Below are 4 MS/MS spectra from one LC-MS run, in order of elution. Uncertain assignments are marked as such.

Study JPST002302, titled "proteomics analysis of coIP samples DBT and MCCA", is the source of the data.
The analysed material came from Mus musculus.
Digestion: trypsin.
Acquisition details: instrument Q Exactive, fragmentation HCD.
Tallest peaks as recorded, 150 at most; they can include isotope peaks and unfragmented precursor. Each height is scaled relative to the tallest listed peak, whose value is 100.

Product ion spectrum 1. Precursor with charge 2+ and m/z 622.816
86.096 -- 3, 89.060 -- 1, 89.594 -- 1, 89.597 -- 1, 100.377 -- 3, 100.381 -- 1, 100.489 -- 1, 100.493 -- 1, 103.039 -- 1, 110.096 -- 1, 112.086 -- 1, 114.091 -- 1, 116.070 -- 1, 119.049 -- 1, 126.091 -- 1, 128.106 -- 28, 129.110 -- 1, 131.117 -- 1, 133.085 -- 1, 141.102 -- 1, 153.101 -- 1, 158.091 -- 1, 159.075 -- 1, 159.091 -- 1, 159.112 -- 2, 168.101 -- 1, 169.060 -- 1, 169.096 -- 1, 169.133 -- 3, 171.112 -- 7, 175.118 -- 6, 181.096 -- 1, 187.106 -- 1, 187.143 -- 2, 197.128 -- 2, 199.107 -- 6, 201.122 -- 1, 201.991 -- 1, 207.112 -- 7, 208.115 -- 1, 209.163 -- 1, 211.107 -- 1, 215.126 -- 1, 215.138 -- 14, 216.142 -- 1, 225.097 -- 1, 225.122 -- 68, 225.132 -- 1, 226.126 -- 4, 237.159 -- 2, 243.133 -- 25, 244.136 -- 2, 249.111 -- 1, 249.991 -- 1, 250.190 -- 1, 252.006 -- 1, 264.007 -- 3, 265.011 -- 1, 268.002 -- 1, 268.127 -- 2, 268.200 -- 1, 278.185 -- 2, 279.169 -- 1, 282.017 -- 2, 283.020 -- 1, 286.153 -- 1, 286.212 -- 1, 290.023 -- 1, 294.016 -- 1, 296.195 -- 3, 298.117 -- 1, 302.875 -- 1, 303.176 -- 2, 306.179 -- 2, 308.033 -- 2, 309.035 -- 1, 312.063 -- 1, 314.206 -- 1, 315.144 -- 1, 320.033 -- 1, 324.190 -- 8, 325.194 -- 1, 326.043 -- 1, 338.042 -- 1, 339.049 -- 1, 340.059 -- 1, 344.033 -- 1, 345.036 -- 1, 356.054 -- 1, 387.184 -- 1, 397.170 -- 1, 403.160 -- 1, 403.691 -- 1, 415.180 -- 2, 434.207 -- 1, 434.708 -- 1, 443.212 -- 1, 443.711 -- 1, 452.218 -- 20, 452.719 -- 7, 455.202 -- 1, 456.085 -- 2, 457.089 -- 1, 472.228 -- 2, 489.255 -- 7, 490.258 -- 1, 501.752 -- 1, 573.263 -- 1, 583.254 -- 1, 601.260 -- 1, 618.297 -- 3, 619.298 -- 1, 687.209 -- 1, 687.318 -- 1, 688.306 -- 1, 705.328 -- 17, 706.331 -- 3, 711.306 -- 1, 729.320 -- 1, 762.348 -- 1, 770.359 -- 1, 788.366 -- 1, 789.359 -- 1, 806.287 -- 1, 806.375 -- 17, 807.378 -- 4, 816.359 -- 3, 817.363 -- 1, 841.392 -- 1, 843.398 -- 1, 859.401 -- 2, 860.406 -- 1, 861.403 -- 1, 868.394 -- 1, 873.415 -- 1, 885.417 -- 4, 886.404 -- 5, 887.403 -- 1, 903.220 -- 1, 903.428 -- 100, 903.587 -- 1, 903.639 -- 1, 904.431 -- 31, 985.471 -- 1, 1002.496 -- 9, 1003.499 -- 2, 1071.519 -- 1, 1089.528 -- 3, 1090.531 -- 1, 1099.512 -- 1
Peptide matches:
* [Acetyl]-LSVPTSEWQR | 90%
Calculated monoisotopic mass: 1243.6197 Da | Bond coverage: 9 of 9
Peak labels: 175.118 (y1), 303.176 (y2), 489.255 (y3), 618.297 (y4), 705.328 (y5), 806.375 (y6), 403.691 (y6++), 903.428 (y7), 452.218 (y7++), 1002.496 (y8), 501.752 (y8++), 1089.528 (y9), 243.133 (b2), 158.091 (y1-NH3), 286.153 (y2-NH3), 472.228 (y3-NH3), 687.318 (y5-H2O), 688.306 (y5-NH3), 788.366 (y6-H2O), 885.417 (y7-H2O), 886.404 (y7-NH3), 443.212 (y7-H2O++), 985.471 (y8-NH3), 1071.519 (y9-H2O), 225.122 (b2-H2O), 324.190 (b3-H2O), 128.106 (a1), 215.138 (a2), 314.206 (a3), 159.112 (int SV-CO), 169.096 (int SV-H2O), 169.133 (int VP-CO), 171.112 (int PT-CO), 181.096 (int PT-H2O), 187.106 (int SV), 197.128 (int VP), 199.107 (int PT), 315.144 (int WQ), 403.160 (int SEW), 415.180 (int PTSE), 601.260 (int PTSEW), 729.320 (int PTSEWQ), 86.096 (Imm-L/I), 112.086 (Imm-R-NH3), 159.091 (Imm-W), 129.110 (a1 isotope), 216.142 (a2 isotope), 226.126 (b2-H2O isotope), 244.136 (b2 isotope), 325.194 (b3-H2O isotope), 443.711 (y7-H2O++ isotope), 452.719 (y7++ isotope), 490.258 (y3 isotope), 619.298 (y4 isotope), 706.331 (y5 isotope), 807.378 (y6 isotope), 887.403 (y7-NH3 isotope), 904.431 (y7 isotope), 1003.499 (y8 isotope), 1090.531 (y9 isotope)

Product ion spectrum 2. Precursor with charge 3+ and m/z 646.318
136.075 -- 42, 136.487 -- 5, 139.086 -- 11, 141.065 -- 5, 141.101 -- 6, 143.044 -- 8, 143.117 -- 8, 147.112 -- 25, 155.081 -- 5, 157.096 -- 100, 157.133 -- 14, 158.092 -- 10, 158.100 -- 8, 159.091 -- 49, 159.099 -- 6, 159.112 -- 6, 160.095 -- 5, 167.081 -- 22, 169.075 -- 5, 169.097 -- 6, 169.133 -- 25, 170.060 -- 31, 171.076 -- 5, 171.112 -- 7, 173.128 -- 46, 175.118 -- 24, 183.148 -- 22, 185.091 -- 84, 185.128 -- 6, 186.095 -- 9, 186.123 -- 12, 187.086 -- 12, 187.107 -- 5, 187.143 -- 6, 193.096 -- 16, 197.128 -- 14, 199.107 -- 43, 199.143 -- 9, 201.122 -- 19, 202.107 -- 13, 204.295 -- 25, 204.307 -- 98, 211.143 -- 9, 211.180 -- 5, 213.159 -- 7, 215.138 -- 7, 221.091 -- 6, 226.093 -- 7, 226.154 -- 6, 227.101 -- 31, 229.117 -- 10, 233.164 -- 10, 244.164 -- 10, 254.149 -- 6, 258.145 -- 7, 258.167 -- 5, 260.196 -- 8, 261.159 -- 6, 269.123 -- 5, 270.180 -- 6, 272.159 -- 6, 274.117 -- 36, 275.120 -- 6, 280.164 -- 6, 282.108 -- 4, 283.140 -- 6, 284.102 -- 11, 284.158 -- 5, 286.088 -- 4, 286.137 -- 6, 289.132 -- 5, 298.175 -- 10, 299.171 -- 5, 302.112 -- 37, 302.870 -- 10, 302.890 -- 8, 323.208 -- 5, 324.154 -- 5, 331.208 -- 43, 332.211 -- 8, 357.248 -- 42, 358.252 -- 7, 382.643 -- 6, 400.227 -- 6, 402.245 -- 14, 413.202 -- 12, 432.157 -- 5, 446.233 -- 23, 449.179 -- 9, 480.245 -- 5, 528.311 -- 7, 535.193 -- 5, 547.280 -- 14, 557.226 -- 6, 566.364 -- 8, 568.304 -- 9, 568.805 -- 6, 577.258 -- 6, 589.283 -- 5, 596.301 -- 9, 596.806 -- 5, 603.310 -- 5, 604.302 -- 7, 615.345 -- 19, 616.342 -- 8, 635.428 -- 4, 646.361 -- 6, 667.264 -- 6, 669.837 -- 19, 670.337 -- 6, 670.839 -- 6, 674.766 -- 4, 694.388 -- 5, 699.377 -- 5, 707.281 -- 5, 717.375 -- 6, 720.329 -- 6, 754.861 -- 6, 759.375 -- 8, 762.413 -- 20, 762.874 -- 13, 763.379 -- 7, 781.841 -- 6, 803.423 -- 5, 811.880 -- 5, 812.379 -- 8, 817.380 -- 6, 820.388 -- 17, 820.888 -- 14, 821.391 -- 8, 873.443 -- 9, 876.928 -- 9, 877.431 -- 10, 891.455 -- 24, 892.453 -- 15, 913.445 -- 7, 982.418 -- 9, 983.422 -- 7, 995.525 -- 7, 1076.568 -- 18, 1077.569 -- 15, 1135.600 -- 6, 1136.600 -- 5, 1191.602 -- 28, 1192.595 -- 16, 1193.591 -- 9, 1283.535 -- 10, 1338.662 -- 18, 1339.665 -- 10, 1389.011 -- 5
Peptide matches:
* [Acetyl]-AAIDWFDGKEFSGNPIK | 75%
Peak labels: 147.112 (y1), 260.196 (y2), 357.248 (y3), 528.311 (y5), 615.345 (y6), 762.413 (y7), 891.455 (y8), 446.233 (y8++), 1076.568 (y10), 1191.602 (y11), 596.301 (y11++), 1338.662 (y12), 669.837 (y12++), 762.874 (y13++), 820.388 (y14++), 876.928 (y15++), 185.091 (b2), 298.175 (b3), 413.202 (b4), 299.171 (y6-H2O++), 873.443 (y8-H2O), 811.880 (y14-NH3++), 167.081 (b2-H2O), 280.164 (b3-H2O), 781.841 (b14-H2O++), 157.096 (a2), 270.180 (a3), 269.123 (int GNP), 449.179 (int DWF), 159.091 (Imm-W), 158.100 (a2 isotope), 160.095 (Imm-W isotope), 186.095 (b2 isotope), 358.252 (y3 isotope), 596.806 (y11++ isotope), 616.342 (y6 isotope), 670.337 (y12++ isotope), 670.839 (y12++ 2nd isotope), 763.379 (y13++ isotope), 812.379 (y14-NH3++ isotope), 820.888 (y14++ isotope), 821.391 (y14++ 2nd isotope), 877.431 (y15++ isotope), 892.453 (y8 isotope), 1077.569 (y10 isotope), 1192.595 (y11 isotope), 1193.591 (y11 2nd isotope), 1339.665 (y12 isotope)

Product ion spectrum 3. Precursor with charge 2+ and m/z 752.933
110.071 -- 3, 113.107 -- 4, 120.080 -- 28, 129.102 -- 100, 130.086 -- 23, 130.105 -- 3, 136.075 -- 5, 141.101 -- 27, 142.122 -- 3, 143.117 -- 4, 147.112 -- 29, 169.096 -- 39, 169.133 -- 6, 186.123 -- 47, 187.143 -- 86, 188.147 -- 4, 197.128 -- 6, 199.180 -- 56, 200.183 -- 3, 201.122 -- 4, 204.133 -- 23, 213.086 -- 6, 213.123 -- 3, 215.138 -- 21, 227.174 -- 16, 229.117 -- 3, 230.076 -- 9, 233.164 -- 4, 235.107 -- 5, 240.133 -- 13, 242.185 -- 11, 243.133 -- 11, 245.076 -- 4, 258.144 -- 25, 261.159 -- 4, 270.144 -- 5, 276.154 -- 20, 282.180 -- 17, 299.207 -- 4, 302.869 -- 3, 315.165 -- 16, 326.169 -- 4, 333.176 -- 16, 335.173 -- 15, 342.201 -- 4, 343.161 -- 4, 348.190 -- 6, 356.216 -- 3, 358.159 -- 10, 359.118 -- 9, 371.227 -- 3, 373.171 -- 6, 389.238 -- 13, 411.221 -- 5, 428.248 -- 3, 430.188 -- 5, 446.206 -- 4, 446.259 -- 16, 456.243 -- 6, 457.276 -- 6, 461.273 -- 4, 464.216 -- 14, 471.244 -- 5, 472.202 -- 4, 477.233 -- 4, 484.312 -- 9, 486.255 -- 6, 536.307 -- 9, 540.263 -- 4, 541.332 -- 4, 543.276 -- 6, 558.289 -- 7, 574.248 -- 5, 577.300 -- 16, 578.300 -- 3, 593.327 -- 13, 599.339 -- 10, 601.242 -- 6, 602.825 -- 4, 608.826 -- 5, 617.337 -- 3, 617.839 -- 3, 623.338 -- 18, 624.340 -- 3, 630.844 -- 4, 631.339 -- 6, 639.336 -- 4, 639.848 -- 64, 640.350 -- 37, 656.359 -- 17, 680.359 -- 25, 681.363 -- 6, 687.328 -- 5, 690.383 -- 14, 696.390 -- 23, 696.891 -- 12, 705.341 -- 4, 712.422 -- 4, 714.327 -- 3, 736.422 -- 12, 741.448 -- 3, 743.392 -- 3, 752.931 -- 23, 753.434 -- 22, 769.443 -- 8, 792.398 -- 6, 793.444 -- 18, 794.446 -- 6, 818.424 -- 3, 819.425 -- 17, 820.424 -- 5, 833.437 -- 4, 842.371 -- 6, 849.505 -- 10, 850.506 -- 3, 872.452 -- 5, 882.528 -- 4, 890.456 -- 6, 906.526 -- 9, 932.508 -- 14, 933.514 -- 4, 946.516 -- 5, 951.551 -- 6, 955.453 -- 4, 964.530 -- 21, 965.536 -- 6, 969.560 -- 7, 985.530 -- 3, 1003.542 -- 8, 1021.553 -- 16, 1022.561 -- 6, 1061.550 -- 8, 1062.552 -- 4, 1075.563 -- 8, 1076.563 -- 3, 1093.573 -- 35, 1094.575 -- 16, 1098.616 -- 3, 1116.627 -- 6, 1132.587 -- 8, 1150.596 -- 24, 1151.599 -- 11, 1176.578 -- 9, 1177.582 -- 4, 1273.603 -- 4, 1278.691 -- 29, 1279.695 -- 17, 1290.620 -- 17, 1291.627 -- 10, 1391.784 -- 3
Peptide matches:
* ILK[Carbamidomethyl]EDILSFLEK | 70%
Peak labels: 147.112 (y1), 276.154 (y2), 389.238 (y3), 536.307 (y4), 623.338 (y5), 736.422 (y6), 849.505 (y7), 964.530 (y8), 1093.573 (y9), 1278.691 (y10), 639.848 (y10++), 1391.784 (y11), 696.390 (y11++), 227.174 (b2), 541.332 (b4), 656.359 (b5), 769.443 (b6), 882.528 (b7), 969.560 (b8), 1116.627 (b9), 129.102 (y1-H2O), 130.086 (y1-NH3), 258.144 (y2-H2O), 371.227 (y3-H2O), 946.516 (y8-H2O), 1075.563 (y9-H2O), 630.844 (y10-H2O++), 631.339 (y10-NH3++), 639.336 (b5-NH3), 951.551 (b8-H2O), 1098.616 (b9-H2O), 199.180 (a2), 741.448 (a6), 752.931 (precursor++), 342.201 (int DIL), 348.190 (int LSF), 358.159 (int EDI), 428.248 (int LK[Carbamidomethyl]E), 461.273 (int ILSF), 471.244 (int EDIL), 477.233 (int SFLE), 543.276 (int LK[Carbamidomethyl]ED), 120.080 (Imm-F), 130.105 (y1-H2O isotope), 200.183 (a2 isotope), 624.340 (y5 isotope), 640.350 (y10++ isotope), 696.891 (y11++ isotope), 753.434 (precursor++ isotope), 850.506 (y7 isotope), 965.536 (y8 isotope), 1076.563 (y9-H2O isotope), 1094.575 (y9 isotope), 1279.695 (y10 isotope)

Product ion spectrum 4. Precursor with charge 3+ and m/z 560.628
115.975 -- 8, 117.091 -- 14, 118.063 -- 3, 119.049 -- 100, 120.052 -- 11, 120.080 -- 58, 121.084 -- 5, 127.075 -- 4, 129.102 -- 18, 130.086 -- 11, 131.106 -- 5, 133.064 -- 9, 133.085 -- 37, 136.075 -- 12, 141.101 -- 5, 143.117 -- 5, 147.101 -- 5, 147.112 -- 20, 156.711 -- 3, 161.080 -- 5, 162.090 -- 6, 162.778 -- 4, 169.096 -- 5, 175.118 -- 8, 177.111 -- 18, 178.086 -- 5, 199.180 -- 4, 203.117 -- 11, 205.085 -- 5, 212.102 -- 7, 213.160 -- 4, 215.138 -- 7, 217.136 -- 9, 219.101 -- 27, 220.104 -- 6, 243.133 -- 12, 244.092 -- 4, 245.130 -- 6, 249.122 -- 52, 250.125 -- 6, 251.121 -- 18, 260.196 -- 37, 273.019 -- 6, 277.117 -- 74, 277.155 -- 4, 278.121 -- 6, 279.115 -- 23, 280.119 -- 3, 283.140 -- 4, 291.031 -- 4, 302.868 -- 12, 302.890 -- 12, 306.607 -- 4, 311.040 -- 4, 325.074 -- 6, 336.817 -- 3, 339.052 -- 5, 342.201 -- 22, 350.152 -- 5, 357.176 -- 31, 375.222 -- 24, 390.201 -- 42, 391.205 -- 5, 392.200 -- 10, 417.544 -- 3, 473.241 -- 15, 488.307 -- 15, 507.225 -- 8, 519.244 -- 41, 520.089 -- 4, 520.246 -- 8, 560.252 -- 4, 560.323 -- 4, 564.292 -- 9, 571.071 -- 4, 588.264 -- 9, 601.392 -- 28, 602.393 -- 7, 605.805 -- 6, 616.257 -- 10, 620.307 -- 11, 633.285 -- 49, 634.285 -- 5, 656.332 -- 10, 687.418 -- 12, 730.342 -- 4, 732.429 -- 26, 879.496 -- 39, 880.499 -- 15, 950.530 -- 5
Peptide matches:
* [Delta:H(2)C(2)]-SYLENPAFMLLDLK | 90%
Calculated monoisotopic mass: 1678.8640 Da | Bond coverage: 12 of 13
Peak labels: 147.112 (y1), 260.196 (y2), 375.222 (y3), 488.307 (y4), 601.392 (y5), 732.429 (y6), 879.496 (y7), 950.530 (y8), 277.117 (b2), 390.201 (b3), 519.244 (b4), 633.285 (b5), 730.342 (b6), 129.102 (y1-H2O), 130.086 (y1-NH3), 616.257 (b5-NH3), 249.122 (a2), 141.101 (int PA-CO), 169.096 (int PA), 212.102 (int NP), 215.138 (int LE-CO), 217.136 (int ML-CO), 243.133 (int LE), 244.092 (int EN), 245.130 (int ML), 251.121 (int FM-CO), 277.155 (int YL), 279.115 (int FM), 283.140 (int NPA), 342.201 (int LLD), 350.152 (int AFM), 357.176 (int LEN), 392.200 (int FML), 473.241 (int MLLD), 120.080 (Imm-F), 136.075 (Imm-Y), 121.084 (Imm-F isotope), 250.125 (a2 isotope), 278.121 (b2 isotope), 280.119 (int FM isotope), 391.205 (b3 isotope), 520.246 (b4 isotope), 602.393 (y5 isotope), 634.285 (b5 isotope), 880.499 (y7 isotope)